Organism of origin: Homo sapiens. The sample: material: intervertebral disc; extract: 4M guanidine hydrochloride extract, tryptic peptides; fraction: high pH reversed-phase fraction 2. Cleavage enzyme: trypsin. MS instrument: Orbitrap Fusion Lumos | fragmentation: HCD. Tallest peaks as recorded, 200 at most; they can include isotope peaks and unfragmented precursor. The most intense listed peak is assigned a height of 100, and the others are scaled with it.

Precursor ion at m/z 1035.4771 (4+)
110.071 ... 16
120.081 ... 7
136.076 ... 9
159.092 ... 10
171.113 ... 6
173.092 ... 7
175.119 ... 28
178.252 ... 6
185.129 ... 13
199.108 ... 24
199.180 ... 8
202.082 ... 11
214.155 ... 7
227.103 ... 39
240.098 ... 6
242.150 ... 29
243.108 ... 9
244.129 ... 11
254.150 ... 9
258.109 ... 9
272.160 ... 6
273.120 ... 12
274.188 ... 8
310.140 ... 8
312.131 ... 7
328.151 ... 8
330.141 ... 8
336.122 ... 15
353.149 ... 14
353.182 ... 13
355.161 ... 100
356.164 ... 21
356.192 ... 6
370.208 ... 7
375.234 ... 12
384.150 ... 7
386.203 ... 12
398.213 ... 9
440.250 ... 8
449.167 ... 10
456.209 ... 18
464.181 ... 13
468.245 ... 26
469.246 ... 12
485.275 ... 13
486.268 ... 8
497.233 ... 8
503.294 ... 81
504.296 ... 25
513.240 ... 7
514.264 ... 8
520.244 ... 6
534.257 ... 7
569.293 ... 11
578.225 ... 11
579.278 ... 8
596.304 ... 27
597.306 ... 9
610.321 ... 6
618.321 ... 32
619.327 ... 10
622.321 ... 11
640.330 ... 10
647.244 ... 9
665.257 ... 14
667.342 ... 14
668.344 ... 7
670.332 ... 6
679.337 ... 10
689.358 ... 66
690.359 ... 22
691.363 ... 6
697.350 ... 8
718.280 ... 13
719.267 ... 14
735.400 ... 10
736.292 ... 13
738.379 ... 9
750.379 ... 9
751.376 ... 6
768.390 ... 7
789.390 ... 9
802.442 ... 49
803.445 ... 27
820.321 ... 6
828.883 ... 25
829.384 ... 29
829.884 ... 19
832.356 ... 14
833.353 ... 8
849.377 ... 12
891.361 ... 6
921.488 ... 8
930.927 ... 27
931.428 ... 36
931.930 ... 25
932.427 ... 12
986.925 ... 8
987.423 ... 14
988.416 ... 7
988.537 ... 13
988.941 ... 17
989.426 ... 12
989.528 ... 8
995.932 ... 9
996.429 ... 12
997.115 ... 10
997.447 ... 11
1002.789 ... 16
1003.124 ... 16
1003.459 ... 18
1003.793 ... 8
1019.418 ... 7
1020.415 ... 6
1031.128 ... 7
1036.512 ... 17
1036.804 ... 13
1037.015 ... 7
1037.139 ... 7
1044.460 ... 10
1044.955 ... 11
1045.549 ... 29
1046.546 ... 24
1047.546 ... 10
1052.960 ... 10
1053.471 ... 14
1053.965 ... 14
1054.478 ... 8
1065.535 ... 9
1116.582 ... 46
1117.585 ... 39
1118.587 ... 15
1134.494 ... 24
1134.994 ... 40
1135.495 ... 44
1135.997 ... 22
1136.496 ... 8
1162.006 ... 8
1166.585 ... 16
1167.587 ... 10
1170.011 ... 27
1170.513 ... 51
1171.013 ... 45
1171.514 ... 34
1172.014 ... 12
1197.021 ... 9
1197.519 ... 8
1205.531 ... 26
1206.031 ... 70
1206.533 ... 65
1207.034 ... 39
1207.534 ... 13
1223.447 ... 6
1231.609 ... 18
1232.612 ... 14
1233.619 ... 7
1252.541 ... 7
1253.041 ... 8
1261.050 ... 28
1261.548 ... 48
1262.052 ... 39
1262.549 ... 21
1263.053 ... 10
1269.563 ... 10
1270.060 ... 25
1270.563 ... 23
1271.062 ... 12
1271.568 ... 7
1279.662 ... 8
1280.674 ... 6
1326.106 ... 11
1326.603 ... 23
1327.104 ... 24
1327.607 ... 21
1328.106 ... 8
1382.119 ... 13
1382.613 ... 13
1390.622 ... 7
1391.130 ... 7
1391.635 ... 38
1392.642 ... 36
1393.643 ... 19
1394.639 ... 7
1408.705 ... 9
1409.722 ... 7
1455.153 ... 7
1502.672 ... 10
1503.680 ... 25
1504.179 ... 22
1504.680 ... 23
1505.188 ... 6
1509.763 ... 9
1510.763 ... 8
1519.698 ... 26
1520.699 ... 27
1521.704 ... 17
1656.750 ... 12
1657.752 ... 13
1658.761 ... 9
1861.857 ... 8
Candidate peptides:
1. AC(+47.98)LQNSAIIATPEQLQAAYEDGFHQC(+57.02)DAGWLADQTVR | 85%
Precursor error: -0.1 ppm
Backbone bonds with an ion: 26 of 36
Protein: Aggrecan core protein (ACAN, P16112)
Position in protein: 174-210
Taxon: Homo sapiens
Observed mass: 4137.879 Da
Fragment assignments:
175.119  y1
274.188  y2
375.234  y3
503.294  y4
618.321  y5
689.358  y6
802.442  y7
1045.549  y9
1116.582  y10
1391.635  y12
1519.698  y13
1656.750  y14
828.883  y14++
930.927  y16++
1052.960  y18++
1134.494  y19++
1170.011  y20++
1205.531  y21++
1269.563  y22++
1326.106  y23++
336.122  b3
464.181  b4
578.225  b5
665.257  b6
736.292  b7
849.377  b8
1231.609  b12
486.268  y4-NH3
1502.672  y13-NH3
1197.021  y21-NH3++
1261.050  y22-NH3++
647.244  b6-H2O
718.280  b7-H2O
719.267  b7-NH3
832.356  b8-NH3
171.113  int. TP-CO
173.092  int. AT
185.129  int. AI
199.108  int. TP
202.082  int. NS
214.155  int. LQ-CO
227.103  int. PE
240.098  int. EQ-H2O
242.150  int. LQ
243.108  int. QN
254.150  int. SAI-H2O
258.109  int. EQ
272.160  int. SAI
273.120  int. NSA
310.140  int. TPE-H2O
312.131  int. QNS-H2O
328.151  int. TPE
330.141  int. QNS
355.161  int. PEQ
356.192  int. LQN
370.208  int. QLQ
386.203  int. NSAI
449.167  int. EDGF
456.209  int. TPEQ
468.245  int. PEQL
596.304  int. PEQLQ
667.342  int. PEQLQA
110.071  H immonium
120.081  F immonium
136.076  Y immonium
159.092  W immonium
356.164  int. PEQ M+1
469.246  int. PEQL M+1
504.296  y4 M+1
597.306  int. PEQLQ M+1
619.327  y5 M+1
668.344  int. PEQLQA M+1
690.359  y6 M+1
691.363  y6 M+2
803.445  y7 M+1
829.384  y14++ M+1
829.884  y14++ M+2
833.353  b8-NH3 M+1
931.428  y16++ M+1
931.930  y16++ M+2
932.427  y16++ M+3
1046.546  y9 M+1
1047.546  y9 M+2
1117.585  y10 M+1
1118.587  y10 M+2
1134.994  y19++ M+1
1135.495  y19++ M+2
1135.997  y19++ M+3
1170.513  y20++ M+1
1171.013  y20++ M+2
1171.514  y20++ M+3
1197.519  y21-NH3++ M+1
1206.031  y21++ M+1
1206.533  y21++ M+2
1207.034  y21++ M+3
1232.612  b12 M+1
1233.619  b12 M+2
1261.548  y22-NH3++ M+1
1262.052  y22-NH3++ M+2
1262.549  y22-NH3++ M+3
1270.060  y22++ M+1
1270.563  y22++ M+2
1271.062  y22++ M+3
1326.603  y23++ M+1
1327.104  y23++ M+2
1327.607  y23++ M+3
1392.642  y12 M+1
1393.643  y12 M+2
1394.639  y12 M+3
1520.699  y13 M+1
1521.704  y13 M+2
1657.752  y14 M+1
1658.761  y14 M+2